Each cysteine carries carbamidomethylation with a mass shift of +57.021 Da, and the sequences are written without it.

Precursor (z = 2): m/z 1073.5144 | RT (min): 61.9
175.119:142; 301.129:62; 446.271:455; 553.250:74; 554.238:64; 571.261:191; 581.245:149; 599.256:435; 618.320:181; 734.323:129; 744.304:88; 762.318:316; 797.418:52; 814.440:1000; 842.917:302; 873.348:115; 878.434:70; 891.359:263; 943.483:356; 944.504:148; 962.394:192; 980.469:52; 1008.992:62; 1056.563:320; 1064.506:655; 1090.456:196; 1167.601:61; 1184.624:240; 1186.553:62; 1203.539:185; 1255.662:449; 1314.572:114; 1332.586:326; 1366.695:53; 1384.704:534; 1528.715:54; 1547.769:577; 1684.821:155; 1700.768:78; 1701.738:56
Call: EGGFAHYEAQLEPVGDASLR
Reliability: 99%
Formula: C94H140N26O32
Monoisotopic mass: 2145.0127 Da
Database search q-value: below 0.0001
Order not fixed by the main ion series: G2-F4, P13-V14, G15-D16, A17-L19
Peak labels: 175.119 -> y(1) | 301.129 -> HY internal | 446.271 -> y(4) | 571.261 -> a(6) | 581.245 -> b(6)-H2O | 599.256 -> b(6) | 618.320 -> y(6) | 734.323 -> a(7) | 744.304 -> b(7)-H2O | 762.318 -> b(7) | 797.418 -> y(8)-NH3 | 814.440 -> y(8) | 842.917 -> y(15)²⁺ | 873.348 -> b(8)-H2O | 878.434 -> y(16)²⁺ | 891.359 -> b(8) | 943.483 -> y(9) | 962.394 -> b(9) | 1008.992 -> y(19)²⁺ | 1056.563 -> y(10) | 1064.506 -> prec-H2O²⁺ | 1090.456 -> b(10) | 1167.601 -> y(11)-NH3 | 1184.624 -> y(11) | 1203.539 -> b(11) | 1255.662 -> y(12) | 1314.572 -> b(12)-H2O | 1332.586 -> b(12) | 1366.695 -> y(13)-H2O | 1384.704 -> y(13) | 1528.715 -> b(14) | 1547.769 -> y(14) | 1684.821 -> y(15)

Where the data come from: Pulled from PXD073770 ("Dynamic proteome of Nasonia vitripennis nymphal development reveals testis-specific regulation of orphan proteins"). Organism: Nasonia vitripennis. The digest was prepared with trypsin. The measurements were made on Q Exactive HF.